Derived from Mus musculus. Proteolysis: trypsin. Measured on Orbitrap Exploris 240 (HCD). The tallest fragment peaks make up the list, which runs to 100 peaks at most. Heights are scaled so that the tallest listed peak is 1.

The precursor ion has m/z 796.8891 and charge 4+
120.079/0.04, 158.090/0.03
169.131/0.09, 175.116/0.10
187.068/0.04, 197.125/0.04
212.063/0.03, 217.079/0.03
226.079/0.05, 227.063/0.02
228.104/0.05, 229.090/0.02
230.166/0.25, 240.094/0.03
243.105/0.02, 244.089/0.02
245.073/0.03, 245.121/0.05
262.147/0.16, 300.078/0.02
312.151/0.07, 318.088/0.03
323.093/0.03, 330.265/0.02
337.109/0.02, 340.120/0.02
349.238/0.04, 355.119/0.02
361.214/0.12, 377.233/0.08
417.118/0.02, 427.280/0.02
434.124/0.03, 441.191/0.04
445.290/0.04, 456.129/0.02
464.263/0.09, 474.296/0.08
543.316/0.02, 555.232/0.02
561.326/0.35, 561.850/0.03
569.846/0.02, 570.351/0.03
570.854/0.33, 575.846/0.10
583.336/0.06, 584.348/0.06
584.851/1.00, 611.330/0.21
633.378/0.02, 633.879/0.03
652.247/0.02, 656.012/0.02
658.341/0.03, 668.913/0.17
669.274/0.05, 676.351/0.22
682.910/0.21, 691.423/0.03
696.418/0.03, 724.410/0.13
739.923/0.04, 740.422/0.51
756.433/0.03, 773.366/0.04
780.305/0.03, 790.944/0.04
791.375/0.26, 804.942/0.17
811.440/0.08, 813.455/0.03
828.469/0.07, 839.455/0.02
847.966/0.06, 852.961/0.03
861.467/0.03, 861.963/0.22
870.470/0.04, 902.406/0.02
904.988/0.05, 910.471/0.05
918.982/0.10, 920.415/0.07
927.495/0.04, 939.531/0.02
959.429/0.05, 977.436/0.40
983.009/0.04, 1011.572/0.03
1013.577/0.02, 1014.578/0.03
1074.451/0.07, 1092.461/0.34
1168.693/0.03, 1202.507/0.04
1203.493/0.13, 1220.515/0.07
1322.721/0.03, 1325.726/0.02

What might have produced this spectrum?
[+229.1629]-FSFLSK[+229.1629]PVDENNQQDGEDDSLVSR
Certainty: 99%

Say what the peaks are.
120.079 is imm(F), 158.090 is y_1-NH3, 169.131 is PV-CO internal, 175.116 is y_1, 187.068 is GE internal, 197.125 is PV internal, 217.079 is DE-CO internal, 226.079 is EN-H2O internal, 227.063 is DE-H2O internal, 229.090 is NN internal, 230.166 is intact tag, 243.105 is NQ internal, 244.089 is EN internal, 245.073 is DE internal, 245.121 is y_2-NH3, 262.147 is y_2, 300.078 is DDS-H2O internal, 312.151 is PVD internal, 318.088 is DDS internal, 349.238 is a_1, 361.214 is y_3, 377.233 is b_1, 417.118 is DGED internal, 427.280 is SK[+229.1629]-H2O internal, 441.191 is PVDE internal, 445.290 is SK[+229.1629] internal, 464.263 is b_2, 474.296 is y_4, 543.316 is y_5-H2O, 555.232 is PVDEN internal, 561.326 is y_5, 575.846 is b_6-H2O++, 583.336 is a_3, 584.851 is b_6++, 611.330 is b_3, 633.378 is b_7++, 633.879 is b_7++ iso1, 658.341 is y_6-H2O, 669.274 is PVDENN internal, 676.351 is y_6, 682.910 is b_8++, 696.418 is a_4, 724.410 is b_4, 740.422 is b_9++, 773.366 is y_7-H2O, 791.375 is y_7, 804.942 is b_10++, 811.440 is b_5, 852.961 is b_11-H2O++, 861.963 is b_11++, 902.406 is y_8-H2O, 910.471 is b_12-NH3++, 918.982 is b_12++, 920.415 is y_8, 959.429 is y_9-H2O, 977.436 is y_9, 983.009 is b_13++, 1074.451 is y_10-H2O, 1092.461 is y_10, 1168.693 is b_6, 1202.507 is y_11-H2O, 1203.493 is y_11-NH3, 1220.515 is y_11

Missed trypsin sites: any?
Zero missed sites.